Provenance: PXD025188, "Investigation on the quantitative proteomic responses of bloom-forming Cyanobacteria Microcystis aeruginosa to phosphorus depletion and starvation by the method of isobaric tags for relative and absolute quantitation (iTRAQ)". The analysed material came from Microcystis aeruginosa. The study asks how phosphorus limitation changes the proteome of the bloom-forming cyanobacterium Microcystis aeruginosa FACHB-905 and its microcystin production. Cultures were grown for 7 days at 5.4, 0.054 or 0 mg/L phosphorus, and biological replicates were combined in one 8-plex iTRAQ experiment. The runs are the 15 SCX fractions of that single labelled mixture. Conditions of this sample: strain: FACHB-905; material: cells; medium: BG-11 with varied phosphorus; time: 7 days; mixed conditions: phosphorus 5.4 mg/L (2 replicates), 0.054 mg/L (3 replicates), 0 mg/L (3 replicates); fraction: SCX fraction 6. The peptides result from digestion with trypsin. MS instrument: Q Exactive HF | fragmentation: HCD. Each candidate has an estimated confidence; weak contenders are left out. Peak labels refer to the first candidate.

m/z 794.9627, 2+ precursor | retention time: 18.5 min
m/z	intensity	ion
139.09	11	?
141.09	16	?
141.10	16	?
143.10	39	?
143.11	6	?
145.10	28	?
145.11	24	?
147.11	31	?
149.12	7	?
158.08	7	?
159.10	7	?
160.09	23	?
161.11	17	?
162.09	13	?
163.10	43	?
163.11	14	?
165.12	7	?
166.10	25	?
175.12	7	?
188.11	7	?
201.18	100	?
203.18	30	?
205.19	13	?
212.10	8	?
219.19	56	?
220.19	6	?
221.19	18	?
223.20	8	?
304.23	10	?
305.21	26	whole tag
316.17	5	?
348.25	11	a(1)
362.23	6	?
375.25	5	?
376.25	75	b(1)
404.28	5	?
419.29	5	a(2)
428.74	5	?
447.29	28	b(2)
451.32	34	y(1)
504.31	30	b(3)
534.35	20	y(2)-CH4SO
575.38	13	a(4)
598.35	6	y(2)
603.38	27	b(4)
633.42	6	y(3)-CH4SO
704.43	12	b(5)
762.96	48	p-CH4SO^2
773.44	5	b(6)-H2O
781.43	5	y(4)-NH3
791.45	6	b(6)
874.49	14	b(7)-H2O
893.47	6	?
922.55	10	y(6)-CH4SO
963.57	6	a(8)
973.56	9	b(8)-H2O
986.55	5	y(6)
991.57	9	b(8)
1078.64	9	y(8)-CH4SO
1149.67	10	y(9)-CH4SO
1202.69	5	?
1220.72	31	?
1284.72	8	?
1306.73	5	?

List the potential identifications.
(+304.21)-AAGVTSTVM(+15.99)K(+304.21)
Reliability: almost certain
Could also be: none in contention

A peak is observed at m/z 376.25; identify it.
Peak m/z 376.25 -> b(1): the first residue (A), charge 1+.

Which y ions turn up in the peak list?
y1, y2 and y6.

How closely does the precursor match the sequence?
Theoretical m/z = 794.9631, thus error = -0.4 ppm.